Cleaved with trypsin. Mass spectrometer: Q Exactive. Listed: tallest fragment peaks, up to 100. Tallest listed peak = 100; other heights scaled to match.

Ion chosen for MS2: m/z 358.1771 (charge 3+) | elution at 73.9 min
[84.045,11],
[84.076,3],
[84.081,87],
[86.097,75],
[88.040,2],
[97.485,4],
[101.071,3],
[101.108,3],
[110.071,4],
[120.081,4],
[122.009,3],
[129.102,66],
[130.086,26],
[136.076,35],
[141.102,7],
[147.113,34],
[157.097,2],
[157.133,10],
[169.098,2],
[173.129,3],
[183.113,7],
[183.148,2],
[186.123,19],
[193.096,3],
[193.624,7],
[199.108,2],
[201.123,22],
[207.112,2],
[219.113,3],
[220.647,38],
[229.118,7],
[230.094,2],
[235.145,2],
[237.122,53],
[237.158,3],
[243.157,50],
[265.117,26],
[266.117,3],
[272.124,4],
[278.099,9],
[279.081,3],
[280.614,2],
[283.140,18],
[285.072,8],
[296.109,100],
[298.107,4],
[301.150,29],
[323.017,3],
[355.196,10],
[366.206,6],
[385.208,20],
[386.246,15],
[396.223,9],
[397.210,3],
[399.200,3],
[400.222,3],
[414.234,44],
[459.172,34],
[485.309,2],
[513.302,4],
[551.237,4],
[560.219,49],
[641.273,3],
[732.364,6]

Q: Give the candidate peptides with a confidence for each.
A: {"GKDLVTYC(mmts)K": "confident, 99%"}

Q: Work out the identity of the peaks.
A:
| m/z | ion |
|---|---|
| 147.11 | y1 |
| 296.11 | y2 |
| 459.17 | y3 |
| 560.22 | y4 |
| 280.61 | y4²⁺ |
| 186.12 | b2 |
| 301.15 | b3 |
| 414.23 | b4 |
| 513.30 | b5 |
| 129.10 | y1-H2O |
| 130.09 | y1-NH3 |
| 278.10 | y2-H2O |
| 279.08 | y2-NH3 |
| 641.27 | y5-H2O |
| 169.10 | b2-NH3 |
| 283.14 | b3-H2O |
| 396.22 | b4-H2O |
| 397.21 | b4-NH3 |
| 199.11 | b4-NH3²⁺ |
| 485.31 | a5 |
| 173.13 | int(VT-CO) |
| 183.11 | int(VT-H2O) |
| 201.12 | int(VT) |
| 229.12 | int(DL) |
| 237.12 | int(TY-CO) |
| 265.12 | int(TY) |
| 84.08 | imm K-NH3 |
| 86.10 | imm L/I |
| 88.04 | imm D |
| 101.11 | imm K |
| 136.08 | imm Y |

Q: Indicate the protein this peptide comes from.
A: Polyol phosphate phosphatase PYP1 (PYP1, P53981), residues 198 to 206.

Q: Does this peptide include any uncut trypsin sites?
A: Count: 1. Location: after K2.

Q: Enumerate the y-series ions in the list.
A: y1, y2, y3 and y4.

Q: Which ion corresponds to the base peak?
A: Ion y2 is the peak at m/z 296.109: the last 2 residues (CK), charge 1+.